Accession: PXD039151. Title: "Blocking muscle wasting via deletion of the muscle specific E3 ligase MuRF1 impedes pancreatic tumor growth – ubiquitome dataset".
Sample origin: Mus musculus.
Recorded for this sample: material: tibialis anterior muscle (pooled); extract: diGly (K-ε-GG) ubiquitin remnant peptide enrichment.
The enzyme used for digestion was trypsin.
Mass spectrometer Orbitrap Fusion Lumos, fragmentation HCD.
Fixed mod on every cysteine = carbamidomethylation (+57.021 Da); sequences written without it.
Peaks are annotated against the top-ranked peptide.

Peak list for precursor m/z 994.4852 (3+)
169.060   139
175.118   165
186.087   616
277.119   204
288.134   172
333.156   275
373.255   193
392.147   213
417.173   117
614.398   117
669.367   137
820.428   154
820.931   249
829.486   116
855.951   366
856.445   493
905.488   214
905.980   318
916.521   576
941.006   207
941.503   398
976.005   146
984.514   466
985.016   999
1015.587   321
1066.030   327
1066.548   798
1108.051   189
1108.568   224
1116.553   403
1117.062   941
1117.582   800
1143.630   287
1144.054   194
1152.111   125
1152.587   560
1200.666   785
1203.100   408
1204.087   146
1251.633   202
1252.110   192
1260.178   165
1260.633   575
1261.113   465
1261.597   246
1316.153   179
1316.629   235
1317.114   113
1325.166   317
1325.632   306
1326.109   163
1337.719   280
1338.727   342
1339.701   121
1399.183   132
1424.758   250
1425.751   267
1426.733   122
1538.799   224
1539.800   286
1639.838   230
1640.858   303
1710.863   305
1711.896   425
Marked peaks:
175.12	y1
373.26	y3
614.40	y6
829.49	y8
916.52	y9
1015.59	y10
1143.63	y11
1200.67	y12
1337.72	y13
669.37	y13++
1424.76	y14
1539.80	y15
1640.86	y16
820.93	y16++
1711.90	y17
856.45	y17++
905.98	y18++
941.50	y19++
985.02	y20++
1066.55	y21++
1117.06	y22++
1152.59	y23++
1203.10	y24++
1260.63	y25++
1325.17	y26++
186.09	b2
333.16	b3
976.01	y20-H2O++
1108.05	y22-H2O++
1108.57	y22-NH3++
1144.05	y23-NH3++
1251.63	y25-H2O++
1252.11	y25-NH3++
1316.15	y26-H2O++
1316.63	y26-NH3++
169.06	b2-NH3
277.12	int(FE)
392.15	int(FED)
1338.73	y13 isotope
1425.75	y14 isotope
Possible sequences: {"ANFEDTATYSAVATN(deam)SHGQVSTNAAVVVR": "35%"}
Precursor neutral mass: 2980.434 Da